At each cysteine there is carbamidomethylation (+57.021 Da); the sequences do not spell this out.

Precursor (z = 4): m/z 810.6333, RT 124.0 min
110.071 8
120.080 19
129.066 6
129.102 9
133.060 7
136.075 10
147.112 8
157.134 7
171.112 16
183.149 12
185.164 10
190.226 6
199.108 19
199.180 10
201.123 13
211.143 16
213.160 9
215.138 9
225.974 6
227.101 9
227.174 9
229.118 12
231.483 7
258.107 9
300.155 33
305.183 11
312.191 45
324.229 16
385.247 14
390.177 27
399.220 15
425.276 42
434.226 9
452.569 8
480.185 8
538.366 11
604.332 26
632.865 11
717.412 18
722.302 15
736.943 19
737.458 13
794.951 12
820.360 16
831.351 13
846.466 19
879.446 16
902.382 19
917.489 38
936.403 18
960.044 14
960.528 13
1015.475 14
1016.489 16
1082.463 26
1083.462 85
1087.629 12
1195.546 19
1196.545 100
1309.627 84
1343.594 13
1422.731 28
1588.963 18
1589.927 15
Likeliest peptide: GDEQYIFGDCAINPELDSQGLAEIAVESAK
Match confidence: tentative
Observed mass: 3238.504 Da
Peaks accounted for:
mz,ion
147.112,y1
305.183,y3
434.226,y4
604.332,y6
717.412,y7
846.466,y8
917.489,y9
129.102,y1-H2O
201.123,y2-NH3
120.080,imm F
136.075,imm Y

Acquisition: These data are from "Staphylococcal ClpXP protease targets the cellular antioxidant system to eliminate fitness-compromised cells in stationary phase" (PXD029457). The biological source of the sample is Staphylococcus aureus. Proteolysis was carried out with trypsin. What were the spectra measured on? Orbitrap Fusion Lumos.